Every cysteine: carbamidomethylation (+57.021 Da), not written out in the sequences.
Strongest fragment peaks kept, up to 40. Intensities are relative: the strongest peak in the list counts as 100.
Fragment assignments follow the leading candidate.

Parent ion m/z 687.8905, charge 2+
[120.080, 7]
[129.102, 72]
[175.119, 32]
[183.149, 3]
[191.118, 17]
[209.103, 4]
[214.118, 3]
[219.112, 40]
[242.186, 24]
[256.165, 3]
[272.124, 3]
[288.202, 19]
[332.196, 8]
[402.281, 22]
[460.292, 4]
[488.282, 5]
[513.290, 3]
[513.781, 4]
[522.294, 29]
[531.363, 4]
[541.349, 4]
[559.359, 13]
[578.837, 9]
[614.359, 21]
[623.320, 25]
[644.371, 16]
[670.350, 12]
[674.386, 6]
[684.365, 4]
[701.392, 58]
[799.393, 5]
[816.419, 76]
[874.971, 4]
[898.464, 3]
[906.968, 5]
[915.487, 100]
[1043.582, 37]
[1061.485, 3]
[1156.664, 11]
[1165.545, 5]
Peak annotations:
ion	m/z
y1	175.119
y3	402.281
y5	614.359
y6	701.392
y7	816.419
y8	915.487
y9	1043.582
y9²⁺	522.294
y10	1156.664
y10²⁺	578.837
b2	219.112
b3	332.196
b4	460.292
b5	559.359
b6	674.386
y6-NH3	684.365
y7-NH3	799.393
y8-NH3	898.464
y9-H2O²⁺	513.290
y9-NH3²⁺	513.781
b5-H2O	541.349
a2	191.118
a5	531.363
LK internal	242.186
imm F	120.080
Candidate sequences:
- FALKVDSPDVKR 0.99
Formula: C62H103N17O18
Monoisotopic mass: 1373.7667 Da
Precursor mass error: -0.2 ppm
Explained intensity: 75%
Backbone bonds with an ion: 8 of 11
Protein match: Hepatoma-derived growth factor-related protein 2 (HDGFL2, Q7Z4V5)
Protein's organism: Homo sapiens
Neutral mass: 1373.766 Da
Stretches of unproven order: F1-A2, P8-D9, V10-K11

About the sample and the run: The biological material was derived from Homo sapiens. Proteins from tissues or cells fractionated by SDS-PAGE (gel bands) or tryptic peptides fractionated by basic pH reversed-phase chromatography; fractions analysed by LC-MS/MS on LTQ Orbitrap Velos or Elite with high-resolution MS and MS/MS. Experimental condition: clinical group: histologically normal; time: fetal; material: testis; extract: basic reversed-phase peptide fractionation; method: basic reversed-phase fractionation, LTQ Orbitrap Elite; fraction: 09. Cleaved with trypsin. Fragmentation | HCD.